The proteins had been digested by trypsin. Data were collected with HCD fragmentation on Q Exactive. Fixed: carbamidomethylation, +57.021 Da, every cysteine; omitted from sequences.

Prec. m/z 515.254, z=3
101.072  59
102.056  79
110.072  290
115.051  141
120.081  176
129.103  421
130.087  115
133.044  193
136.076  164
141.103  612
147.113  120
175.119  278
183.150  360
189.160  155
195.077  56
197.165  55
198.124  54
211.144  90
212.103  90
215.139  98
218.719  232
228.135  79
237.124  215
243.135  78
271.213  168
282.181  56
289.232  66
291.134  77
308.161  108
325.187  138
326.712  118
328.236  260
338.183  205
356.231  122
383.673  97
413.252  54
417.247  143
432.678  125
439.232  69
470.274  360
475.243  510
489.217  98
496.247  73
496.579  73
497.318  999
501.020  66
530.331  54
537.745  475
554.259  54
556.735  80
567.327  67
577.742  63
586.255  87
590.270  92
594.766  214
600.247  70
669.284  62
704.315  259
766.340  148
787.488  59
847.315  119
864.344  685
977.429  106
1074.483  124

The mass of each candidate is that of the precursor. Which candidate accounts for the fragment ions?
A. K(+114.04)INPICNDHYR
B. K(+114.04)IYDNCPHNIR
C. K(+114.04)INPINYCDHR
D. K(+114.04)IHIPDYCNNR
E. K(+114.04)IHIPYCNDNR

Option A: K(+114.04)INPICNDHYR. b and y ions matched in the spectrum: 15 for A, 3 for B, 11 for C, 3 for D and 3 for E.

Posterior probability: 99%
Ion assignments: imm(H) = 110.072; imm(C(cam)) = 133.044; imm(Y) = 136.076; y1 = 175.119; internal PI-CO = 183.150; internal PI = 211.144; internal NP = 212.103; internal IN = 228.135; internal INP = 325.187; a2 = 328.236; y2 = 338.183; b2 = 356.231; y6++ = 432.678; b3 = 470.274; y3 = 475.243; y7++ = 489.217; y8++ = 537.745; b4 = 567.327; y9-NH3++ = 586.255; y4 = 590.270; y9++ = 594.766; internal PICND = 600.247; y5 = 704.315; y6-NH3 = 847.315; y6 = 864.344; y7 = 977.429; y8 = 1074.483